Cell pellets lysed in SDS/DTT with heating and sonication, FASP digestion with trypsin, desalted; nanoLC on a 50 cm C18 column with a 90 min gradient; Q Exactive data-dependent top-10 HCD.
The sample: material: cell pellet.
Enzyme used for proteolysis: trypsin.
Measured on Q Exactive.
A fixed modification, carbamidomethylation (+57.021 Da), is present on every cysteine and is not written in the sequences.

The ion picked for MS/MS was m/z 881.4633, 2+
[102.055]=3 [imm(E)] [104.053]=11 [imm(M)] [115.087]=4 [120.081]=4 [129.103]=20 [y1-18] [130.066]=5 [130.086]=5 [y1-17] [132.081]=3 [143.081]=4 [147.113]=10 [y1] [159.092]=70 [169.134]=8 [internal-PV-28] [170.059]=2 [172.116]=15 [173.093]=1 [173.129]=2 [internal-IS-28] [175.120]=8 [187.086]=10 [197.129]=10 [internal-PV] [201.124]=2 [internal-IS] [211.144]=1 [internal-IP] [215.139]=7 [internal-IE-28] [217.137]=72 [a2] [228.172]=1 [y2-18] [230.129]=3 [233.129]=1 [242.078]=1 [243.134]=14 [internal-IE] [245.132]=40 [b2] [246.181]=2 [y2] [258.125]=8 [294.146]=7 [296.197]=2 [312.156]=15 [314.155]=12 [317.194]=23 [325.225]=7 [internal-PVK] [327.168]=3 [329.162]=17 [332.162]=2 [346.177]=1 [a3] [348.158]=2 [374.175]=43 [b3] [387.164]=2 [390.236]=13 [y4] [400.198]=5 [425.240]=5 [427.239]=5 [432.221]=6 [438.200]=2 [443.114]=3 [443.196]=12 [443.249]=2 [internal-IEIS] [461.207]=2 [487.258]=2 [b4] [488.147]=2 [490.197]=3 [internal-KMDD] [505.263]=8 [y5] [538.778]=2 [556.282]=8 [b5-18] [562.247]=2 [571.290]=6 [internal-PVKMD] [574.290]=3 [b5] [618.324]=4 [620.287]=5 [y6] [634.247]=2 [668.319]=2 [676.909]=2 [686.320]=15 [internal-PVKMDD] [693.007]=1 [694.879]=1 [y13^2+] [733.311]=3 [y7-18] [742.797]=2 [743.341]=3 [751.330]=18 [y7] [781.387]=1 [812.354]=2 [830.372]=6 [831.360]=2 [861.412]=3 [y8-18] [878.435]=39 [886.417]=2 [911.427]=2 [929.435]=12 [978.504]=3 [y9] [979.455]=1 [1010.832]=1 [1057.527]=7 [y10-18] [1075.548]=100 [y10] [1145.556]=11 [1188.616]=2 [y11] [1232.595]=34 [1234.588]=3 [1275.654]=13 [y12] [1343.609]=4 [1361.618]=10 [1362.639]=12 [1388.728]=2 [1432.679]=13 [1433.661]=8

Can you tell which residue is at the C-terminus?
Lysine, symbol K.

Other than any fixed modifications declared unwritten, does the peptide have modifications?
None.

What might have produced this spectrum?
- MIEISIPVKMDDGSVK - firm

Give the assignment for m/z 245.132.
What appears at m/z 245.132 is b2, namely the first 2 residues (MI), charge 1+.